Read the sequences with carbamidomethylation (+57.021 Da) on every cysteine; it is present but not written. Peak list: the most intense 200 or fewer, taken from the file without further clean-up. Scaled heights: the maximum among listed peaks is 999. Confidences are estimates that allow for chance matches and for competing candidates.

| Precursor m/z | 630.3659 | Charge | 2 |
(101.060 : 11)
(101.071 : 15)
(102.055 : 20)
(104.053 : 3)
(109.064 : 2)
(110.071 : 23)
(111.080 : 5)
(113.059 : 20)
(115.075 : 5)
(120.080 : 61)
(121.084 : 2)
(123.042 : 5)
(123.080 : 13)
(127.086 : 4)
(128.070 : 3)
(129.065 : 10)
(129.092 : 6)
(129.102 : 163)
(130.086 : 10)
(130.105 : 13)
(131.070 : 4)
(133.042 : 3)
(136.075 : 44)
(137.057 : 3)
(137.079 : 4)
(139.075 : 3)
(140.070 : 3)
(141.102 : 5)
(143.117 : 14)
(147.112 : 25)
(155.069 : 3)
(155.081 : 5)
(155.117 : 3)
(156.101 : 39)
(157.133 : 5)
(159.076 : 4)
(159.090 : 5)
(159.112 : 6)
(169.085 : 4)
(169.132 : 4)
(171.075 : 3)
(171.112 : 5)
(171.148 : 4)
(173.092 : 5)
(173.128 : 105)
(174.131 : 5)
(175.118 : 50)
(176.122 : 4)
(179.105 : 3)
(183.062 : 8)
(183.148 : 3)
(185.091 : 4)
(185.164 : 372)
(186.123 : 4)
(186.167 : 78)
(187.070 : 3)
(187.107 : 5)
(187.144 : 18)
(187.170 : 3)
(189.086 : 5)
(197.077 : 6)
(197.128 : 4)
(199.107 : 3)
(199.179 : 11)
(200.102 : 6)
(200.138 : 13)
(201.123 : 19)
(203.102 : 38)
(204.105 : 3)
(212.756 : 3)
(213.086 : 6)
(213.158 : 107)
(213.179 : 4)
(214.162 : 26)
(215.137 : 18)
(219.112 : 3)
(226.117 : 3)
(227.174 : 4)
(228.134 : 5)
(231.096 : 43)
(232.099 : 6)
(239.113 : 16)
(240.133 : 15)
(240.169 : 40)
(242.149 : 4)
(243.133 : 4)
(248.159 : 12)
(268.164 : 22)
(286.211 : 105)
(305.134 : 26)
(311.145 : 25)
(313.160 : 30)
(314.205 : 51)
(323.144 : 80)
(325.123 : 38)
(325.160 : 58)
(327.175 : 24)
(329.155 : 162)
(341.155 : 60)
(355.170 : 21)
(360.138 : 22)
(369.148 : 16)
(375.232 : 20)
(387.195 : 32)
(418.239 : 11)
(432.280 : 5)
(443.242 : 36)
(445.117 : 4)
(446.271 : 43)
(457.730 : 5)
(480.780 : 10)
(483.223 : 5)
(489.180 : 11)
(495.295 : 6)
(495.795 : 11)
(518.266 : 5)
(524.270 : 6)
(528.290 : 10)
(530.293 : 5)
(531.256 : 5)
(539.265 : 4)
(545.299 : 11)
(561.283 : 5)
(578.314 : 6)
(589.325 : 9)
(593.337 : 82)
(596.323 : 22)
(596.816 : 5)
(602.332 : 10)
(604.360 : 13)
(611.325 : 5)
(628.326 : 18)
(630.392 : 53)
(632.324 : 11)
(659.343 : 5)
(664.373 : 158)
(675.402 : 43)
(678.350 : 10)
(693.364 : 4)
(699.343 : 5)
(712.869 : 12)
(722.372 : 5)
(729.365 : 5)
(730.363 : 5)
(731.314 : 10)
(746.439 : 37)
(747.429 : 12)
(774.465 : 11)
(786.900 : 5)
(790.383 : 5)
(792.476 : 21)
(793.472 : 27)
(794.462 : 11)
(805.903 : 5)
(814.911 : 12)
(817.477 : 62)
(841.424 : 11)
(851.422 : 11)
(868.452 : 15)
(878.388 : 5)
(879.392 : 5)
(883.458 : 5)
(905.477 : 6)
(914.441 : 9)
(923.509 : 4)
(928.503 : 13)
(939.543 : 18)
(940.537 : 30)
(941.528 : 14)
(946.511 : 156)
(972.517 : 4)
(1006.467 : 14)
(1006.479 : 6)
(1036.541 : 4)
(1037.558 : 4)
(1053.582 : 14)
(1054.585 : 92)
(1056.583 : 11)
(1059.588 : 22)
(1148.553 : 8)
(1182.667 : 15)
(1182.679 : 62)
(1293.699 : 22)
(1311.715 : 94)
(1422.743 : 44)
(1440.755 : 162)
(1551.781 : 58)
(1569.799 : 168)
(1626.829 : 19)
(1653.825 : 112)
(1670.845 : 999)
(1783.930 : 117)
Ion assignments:
147.112	y1
248.159	y2
432.280	y4
604.360	y6
675.402	y7
746.439	y8
817.477	y9
946.511	y10
1059.588	y11
530.293	y11 2+
314.205	b2
443.242	b3
941.528	b9
129.102	y1-H2O
130.086	y1-NH3
928.503	y10-H2O
923.509	b9-H2O
173.128	a1
286.211	a2
102.055	imm E
130.105	y1-H2O 13C
174.131	a1 13C
Ranked matches:
1. K[Lactyl]LEAAATALATK | uncertain

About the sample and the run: The study's record names Homo sapiens and Mus musculus. Sample conditions: method: HCD, Orbitrap MS/MS peak list (MaxQuant). Peptides were produced with trypsin as the protease. The software merged each recognised isotope cluster into one peak at charge 1.